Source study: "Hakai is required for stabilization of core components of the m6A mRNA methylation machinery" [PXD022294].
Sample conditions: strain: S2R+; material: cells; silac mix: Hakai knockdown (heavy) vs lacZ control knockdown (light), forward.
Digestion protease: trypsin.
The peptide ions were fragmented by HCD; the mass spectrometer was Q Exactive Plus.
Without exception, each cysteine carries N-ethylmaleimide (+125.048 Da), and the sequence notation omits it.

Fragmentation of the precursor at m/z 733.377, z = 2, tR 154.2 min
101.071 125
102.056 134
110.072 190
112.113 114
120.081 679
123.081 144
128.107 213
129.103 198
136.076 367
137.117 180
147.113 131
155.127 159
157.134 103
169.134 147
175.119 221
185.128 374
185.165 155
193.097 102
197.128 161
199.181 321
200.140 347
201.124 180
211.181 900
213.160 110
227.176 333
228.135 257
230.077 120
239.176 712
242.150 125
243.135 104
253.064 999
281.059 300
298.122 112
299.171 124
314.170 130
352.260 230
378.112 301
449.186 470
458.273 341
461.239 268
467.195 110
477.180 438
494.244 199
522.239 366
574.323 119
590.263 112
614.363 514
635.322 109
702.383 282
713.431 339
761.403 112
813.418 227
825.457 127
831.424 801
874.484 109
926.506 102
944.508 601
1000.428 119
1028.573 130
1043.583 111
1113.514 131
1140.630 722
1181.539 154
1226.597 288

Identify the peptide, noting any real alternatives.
{"CPPVIEQIFER(+10.01)": 0.99}

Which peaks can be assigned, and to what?
immonium Q (101.071); immonium E (102.056); immonium F (120.081); y1 (185.128); a2 (298.122); y2 (314.170); y3 (461.239); a4 (494.244); b4 (522.239); y4 (574.323); b5 (635.322); y5 (702.383); y6-H2O (813.418); y6 (831.424); y7-H2O (926.506); y7 (944.508); y8 (1043.583); y9 (1140.630)